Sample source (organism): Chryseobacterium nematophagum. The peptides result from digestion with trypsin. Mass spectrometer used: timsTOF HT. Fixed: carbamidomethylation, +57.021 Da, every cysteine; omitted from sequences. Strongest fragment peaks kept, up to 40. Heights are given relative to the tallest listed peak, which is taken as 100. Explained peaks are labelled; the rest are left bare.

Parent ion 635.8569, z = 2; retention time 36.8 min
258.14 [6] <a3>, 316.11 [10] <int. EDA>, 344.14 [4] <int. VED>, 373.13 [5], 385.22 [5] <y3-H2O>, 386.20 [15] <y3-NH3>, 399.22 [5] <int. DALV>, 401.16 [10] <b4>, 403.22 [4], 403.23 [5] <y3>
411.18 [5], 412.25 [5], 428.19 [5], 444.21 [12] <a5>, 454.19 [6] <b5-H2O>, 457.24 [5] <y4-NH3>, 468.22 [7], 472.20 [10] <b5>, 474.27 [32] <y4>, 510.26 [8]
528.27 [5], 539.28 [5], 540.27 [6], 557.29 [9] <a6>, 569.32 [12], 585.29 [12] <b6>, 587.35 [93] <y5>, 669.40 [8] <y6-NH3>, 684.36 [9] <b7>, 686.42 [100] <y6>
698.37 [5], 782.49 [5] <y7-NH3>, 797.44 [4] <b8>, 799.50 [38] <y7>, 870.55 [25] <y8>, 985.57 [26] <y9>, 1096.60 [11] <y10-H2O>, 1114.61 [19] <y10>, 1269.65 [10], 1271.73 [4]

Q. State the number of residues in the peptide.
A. 12 amino acid residues.

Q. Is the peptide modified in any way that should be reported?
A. No, none.

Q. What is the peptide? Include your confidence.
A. GVEDALVIAQQK (firm)

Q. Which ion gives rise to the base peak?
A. For m/z 686.42, the assignment is y6: the last 6 residues (VIAQQK), charge 1+.

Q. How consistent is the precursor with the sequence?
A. The theoretical m/z is 635.8537, which gives an error of +5.0 ppm.